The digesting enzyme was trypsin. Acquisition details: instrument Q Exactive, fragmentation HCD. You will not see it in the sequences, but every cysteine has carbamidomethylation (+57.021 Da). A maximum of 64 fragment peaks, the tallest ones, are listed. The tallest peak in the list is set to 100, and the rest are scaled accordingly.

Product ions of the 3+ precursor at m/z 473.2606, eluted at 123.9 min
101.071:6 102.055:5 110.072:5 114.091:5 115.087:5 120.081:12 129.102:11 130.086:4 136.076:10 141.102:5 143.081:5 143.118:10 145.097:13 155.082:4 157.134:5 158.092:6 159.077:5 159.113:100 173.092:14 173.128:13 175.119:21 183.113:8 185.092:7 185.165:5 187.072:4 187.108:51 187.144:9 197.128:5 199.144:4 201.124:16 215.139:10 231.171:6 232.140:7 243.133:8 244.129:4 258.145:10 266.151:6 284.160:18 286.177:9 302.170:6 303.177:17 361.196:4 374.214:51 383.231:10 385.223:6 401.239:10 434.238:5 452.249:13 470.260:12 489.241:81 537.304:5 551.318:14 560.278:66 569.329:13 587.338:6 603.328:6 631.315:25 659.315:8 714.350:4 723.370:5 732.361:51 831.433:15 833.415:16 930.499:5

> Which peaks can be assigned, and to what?
internal AA-CO 115.087 | internal AA 143.081 | internal TA-CO 145.097 | internal TA-H2O 155.082 | y1-NH3+ 158.092 | internal AD-CO 159.077 | a2+ 159.113 | internal TA 173.092 | internal VT-CO 173.128 | y1+ 175.119 | internal VT-H2O 183.113 | internal AD 187.072 | b2+ 187.108 | internal VV 199.144 | internal VT 201.124 | y2+ 232.140 | internal TAA 244.129 | internal VTT-H2O 284.160 | b3+ 286.177 | internal VTT 302.170 | y3+ 303.177 | y4+ 374.214 | internal VVTT 401.239 | b5-H2O+ 470.260 | y5+ 489.241 | y6+ 560.278 | b6-H2O+ 569.329 | b6+ 587.338 | y7+ 631.315 | y8-H2O+ 714.350 | y8+ 732.361 | y9+ 831.433 | y10+ 930.499

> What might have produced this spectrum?
SVVTTVVTAADAAGR
Probability correct: 0.99

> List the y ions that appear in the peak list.
y1, y2, y3, y4, y5, y6, y7, y8, y9 and y10.